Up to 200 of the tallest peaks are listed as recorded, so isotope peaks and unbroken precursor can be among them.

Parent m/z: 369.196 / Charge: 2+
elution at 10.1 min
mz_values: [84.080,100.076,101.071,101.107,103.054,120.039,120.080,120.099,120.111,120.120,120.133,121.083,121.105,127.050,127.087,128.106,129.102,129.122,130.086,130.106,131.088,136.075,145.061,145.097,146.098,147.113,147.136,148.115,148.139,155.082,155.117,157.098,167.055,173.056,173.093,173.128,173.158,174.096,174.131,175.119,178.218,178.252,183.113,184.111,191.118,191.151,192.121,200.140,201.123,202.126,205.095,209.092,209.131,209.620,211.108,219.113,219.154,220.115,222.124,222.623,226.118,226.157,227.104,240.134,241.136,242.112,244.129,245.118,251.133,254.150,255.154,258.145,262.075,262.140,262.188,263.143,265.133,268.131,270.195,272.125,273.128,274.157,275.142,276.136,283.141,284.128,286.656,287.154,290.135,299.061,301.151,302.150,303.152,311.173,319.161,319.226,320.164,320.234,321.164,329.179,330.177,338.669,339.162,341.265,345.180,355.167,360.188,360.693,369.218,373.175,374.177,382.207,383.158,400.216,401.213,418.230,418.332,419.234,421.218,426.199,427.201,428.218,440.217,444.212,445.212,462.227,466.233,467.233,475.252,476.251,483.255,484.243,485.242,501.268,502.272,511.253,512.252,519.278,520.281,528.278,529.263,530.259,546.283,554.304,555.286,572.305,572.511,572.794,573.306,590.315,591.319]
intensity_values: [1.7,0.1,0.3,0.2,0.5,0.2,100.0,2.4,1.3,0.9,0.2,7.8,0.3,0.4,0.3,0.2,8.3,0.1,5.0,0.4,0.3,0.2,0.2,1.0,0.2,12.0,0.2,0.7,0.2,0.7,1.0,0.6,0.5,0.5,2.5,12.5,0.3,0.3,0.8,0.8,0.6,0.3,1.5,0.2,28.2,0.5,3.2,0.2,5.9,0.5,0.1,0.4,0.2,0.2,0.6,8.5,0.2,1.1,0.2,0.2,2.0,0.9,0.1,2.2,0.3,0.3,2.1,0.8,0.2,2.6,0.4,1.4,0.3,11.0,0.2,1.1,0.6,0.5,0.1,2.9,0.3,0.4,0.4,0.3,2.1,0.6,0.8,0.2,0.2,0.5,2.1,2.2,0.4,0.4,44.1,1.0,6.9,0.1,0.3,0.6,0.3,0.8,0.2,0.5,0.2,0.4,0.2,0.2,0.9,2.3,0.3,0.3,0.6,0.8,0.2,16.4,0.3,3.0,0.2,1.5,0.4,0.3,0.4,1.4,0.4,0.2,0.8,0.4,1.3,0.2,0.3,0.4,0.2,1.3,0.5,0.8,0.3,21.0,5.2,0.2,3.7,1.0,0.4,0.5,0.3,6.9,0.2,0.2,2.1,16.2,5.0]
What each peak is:
147.113	y1+ +K
262.140	y2+ +D
319.161	y3+ +G
418.230	y4+ +V
209.620	y4++
519.278	y5+ +T
590.315	y6+ +A
219.113	b2+ +FA
129.102	y1-H2O+
130.086	y1-NH3+
244.129	y2-H2O+
301.151	y3-H2O+
400.216	y4-H2O+
501.268	y5-H2O+
572.305	y6-H2O+
286.656	y6-H2O++
302.150	b3-H2O+
191.118	a2+
360.188	precursor-H2O++
145.061	internal-GD-CO
145.097	internal-AT-CO
155.082	internal-AT-H2O
157.098	internal-VG
173.056	internal-GD
173.093	internal-AT
173.128	internal-TV-CO
183.113	internal-TV-H2O
201.123	internal-TV
240.134	internal-TVG-H2O
258.145	internal-TVG
272.125	internal-VGD
84.080	imm. K-NH3
101.107	imm. K
120.080	imm. F
130.106	y1-H2O+ 13C
131.088	y1-NH3+ 13C
148.115	y1+ 13C
174.096	internal-AT 13C
174.131	internal-TV-CO 13C
192.121	a2+ 13C
202.126	internal-TV 13C
220.115	b2+ 13C
241.136	internal-TVG-H2O 13C
263.143	y2+ 13C
273.128	internal-VGD 13C
303.152	b3-H2O+ 13C
320.164	y3+ 13C
321.164	y3+ 13C2
419.234	y4+ 13C
502.272	y5-H2O+ 13C
520.281	y5+ 13C
573.306	y6-H2O+ 13C
591.319	y6+ 13C
Candidates: {"FATVGDK": "almost certain, 99%"}
Bond coverage: 6 of 6
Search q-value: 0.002
Precursor neutral mass: 736.377 Da

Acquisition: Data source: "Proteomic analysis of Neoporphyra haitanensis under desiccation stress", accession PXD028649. Species of origin: Pyropia haitanensis. Conditions of this sample: material: thalli; treatment: desiccation to 5% relative water content. The sample was digested using trypsin. Tandem mass spectra were obtained on Orbitrap Fusion Lumos by means of HCD fragmentation.